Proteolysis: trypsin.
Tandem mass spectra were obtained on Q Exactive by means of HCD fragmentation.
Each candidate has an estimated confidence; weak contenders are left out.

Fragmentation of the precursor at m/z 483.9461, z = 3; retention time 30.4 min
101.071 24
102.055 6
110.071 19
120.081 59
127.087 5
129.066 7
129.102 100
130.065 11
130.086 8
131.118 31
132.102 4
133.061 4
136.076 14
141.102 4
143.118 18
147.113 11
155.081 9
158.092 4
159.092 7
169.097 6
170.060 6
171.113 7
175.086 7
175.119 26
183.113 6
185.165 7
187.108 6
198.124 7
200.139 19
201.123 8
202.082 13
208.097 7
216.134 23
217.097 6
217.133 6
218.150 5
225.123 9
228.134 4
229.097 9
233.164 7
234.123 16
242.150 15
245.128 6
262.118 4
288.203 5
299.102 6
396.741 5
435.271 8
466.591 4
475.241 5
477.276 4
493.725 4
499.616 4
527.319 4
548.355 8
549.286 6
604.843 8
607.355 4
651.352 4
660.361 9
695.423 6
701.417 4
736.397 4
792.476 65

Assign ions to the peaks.
792.476 (y6); 120.081 (imm F); 175.119 (y1); 101.071 (imm Q); 242.150 (b2); 225.123 (b2-NH3); 660.361 (y11-NH3 2+); 435.271 (y3); 604.843 (y10 2+); 548.355 (y4); 695.423 (y5); 396.741 (y6 2+); 288.203 (y2); 158.092 (y1-NH3)

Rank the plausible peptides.
LQSNSKPFLFLR [99%]

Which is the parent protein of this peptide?
Ferrichrome-binding periplasmic protein (VSAL_II0151, B6EQD3), residues 172 to 183.

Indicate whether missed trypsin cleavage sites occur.
Missed cleavages: none.

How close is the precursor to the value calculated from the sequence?
The calculated m/z comes out at 483.9453, for an error of +1.7 ppm.